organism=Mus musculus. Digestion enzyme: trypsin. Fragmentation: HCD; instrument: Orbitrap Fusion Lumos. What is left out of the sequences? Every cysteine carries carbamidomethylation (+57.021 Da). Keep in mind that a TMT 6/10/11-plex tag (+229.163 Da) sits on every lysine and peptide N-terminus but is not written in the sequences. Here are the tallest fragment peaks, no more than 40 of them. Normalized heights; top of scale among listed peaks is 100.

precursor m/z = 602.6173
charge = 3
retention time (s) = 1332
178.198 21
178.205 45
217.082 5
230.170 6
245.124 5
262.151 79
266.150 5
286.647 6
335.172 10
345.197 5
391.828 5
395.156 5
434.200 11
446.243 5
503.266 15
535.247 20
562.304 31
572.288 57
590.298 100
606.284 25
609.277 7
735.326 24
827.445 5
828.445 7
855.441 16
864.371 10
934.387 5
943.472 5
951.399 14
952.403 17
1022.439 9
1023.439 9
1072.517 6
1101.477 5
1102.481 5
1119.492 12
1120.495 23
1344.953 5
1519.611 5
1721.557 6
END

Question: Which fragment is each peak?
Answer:
y(2)	262.151
y(4)	434.200
y(5)	535.247
y(6)	606.284
y(7)	735.326
y(8)	864.371
y(9)	951.399
y(10)	1022.439
y(11)	1119.492
b(1)	345.197
b(2)	446.243
b(3)	503.266
b(4)	590.298
b(7)	855.441
y(2)-NH3	245.124
y(11)-H2O	1101.477
b(4)-H2O	572.288
a(4)	562.304
a(7)	827.445
internal SE	217.082
internal PPA	266.150
intact tag	230.170
y(9) iso1	952.403
y(10) iso1	1023.439
y(11)-H2O iso1	1102.481

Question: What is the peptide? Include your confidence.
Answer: DTGSPPASEEATGDSR - 0.99

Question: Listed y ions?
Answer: y2, y4, y5, y6, y7, y8, y9, y10 and y11.

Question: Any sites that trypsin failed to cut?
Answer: Count: 0.

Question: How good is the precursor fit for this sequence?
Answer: Theoretical m/z 602.6165; mass error +1.3 ppm.